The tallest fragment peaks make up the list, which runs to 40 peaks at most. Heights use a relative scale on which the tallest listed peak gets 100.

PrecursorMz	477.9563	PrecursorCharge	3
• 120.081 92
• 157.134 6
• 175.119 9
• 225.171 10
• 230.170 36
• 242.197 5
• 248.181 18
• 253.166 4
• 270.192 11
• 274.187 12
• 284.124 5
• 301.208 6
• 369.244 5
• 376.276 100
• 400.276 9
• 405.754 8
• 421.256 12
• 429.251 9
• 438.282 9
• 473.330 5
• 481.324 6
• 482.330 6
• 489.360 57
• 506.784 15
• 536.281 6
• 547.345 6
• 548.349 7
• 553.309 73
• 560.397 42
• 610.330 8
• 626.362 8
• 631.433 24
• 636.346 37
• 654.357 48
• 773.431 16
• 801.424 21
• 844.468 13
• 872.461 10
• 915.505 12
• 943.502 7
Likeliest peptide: RIPADTFAALK(tmt) (confident)
Mods: a TMT 6/10/11-plex tag on K11
Matched intensity: 83%
Bond coverage: 8 of 10
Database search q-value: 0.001
Observed mass: 1430.847 Da
Assigned peaks: 376.276 y1, 120.081 imm. F, 553.309 b5, 489.360 y2, 654.357 b6, 560.397 y3, 636.346 b6-H2O, 230.170 whole tag, 631.433 y4, 801.424 b7, 773.431 a7, 844.468 a8, 915.505 a9, 421.256 b4-NH3, 270.192 b2, 872.461 b8, 175.119 b3-H2O^2, 438.282 b4, 626.362 a6, 943.502 b9, 536.281 b5-NH3, 242.197 a2, 284.124 internal-PAD, 253.166 b2-NH3

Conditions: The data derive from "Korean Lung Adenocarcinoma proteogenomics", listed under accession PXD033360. The sample material stems from Homo sapiens. Experimental condition: material: lung tissue; clinical group: never-smoker lung adenocarcinoma without EGFR or ALK alteration; extract: tryptic peptides, high-pH reversed-phase fraction, global proteome; fraction: 20. The digesting enzyme was trypsin. Instrument and fragmentation method: Q Exactive, HCD.